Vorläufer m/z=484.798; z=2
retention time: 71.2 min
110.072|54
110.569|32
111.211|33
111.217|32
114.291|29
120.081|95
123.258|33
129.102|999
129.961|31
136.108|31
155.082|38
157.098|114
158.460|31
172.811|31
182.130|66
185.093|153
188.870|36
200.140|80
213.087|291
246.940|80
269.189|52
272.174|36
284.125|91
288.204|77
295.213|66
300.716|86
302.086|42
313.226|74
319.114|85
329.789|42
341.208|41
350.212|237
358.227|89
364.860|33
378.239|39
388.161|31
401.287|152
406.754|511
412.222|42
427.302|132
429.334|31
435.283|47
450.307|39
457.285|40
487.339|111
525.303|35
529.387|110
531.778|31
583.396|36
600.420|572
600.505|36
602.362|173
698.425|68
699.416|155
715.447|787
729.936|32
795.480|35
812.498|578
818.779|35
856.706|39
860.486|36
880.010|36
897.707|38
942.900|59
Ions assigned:
288.204: y2 +RI
401.287: y3 +I
529.387: y4 +K
600.420: y5 +A
300.716: y5++
715.447: y6 +D
358.227: y6++
812.498: y7 +P
406.754: y7++
157.098: b2 +GV
583.396: y5-NH3
698.425: y6-NH3
795.480: y7-NH3
129.102: a2
185.093: int PD-CO
200.140: int AK
213.087: int PD
284.125: int PDA
313.226: int AKI
412.222: int PDAK
525.303: int PDAKI
Interpretation: GVPDAKIRI (99%)
Calculated mass: 967.5815 Da
Share of listed intensity explained: 67%
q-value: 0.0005
Stretches of unproven order: G1-V2, R8-I9

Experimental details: The specimen is from Homo sapiens. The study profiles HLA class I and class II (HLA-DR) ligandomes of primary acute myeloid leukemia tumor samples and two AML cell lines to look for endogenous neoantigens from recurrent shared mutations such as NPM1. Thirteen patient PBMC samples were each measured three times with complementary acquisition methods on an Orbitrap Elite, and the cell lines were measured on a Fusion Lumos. Conditions of this sample: material: peripheral blood mononuclear cells; clinical group: acute myeloid leukemia; extract: HLA-bound peptides (immunoprecipitation). Enzyme field: none; sample not digested. The peptide ions were fragmented by HCD.